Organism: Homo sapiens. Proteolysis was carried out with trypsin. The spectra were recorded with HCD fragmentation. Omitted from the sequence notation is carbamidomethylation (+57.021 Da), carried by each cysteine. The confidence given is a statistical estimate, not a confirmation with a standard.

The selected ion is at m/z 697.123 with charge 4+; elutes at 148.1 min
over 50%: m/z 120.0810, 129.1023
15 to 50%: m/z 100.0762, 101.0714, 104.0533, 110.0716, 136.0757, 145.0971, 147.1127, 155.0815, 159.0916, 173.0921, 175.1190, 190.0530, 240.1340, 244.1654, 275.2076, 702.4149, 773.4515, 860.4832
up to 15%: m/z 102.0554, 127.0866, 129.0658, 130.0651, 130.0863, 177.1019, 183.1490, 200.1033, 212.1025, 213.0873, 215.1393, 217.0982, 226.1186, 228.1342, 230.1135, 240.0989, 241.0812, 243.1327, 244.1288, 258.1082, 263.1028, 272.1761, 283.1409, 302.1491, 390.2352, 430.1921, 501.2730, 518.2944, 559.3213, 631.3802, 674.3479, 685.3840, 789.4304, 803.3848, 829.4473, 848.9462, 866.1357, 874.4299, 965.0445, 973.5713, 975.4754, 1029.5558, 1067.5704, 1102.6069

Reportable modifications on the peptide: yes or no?
No, none to report.

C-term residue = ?
That is lysine (K).

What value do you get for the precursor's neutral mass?
The value is 2784.463 Da, the product of (m/z − 1.00728) and 4.

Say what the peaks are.
ion	m/z
y1	147.1127
y2	275.2076
y3	390.2352
y4	518.2944
y5	631.3802
y6	702.4149
y7	773.4515
y8	860.4832
y9	973.5713
y10	1102.6069
b2	173.0921
b4	430.1921
y1-H2O	129.1023
y1-NH3	130.0863
y6-NH3	685.3840
b2-H2O	155.0815
b3-H2O	283.1409
a2	145.0971
SAA-H2O internal	212.1025
SAA internal	230.1135
immonium Q	101.0714
immonium E	102.0554
immonium W	159.0916

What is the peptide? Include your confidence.
- ATQEWLEKQAQLEKELSAALQDKK (0.99)

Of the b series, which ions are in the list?
b2 and b4.

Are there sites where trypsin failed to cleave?
3; cleavage was missed after K8, K14 and K23.

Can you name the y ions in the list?
y1, y2, y3, y4, y5, y6, y7, y8, y9 and y10.

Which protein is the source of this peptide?
Nuclear mitotic apparatus protein 1 (NUMA1, Q14980), residues 351 to 374.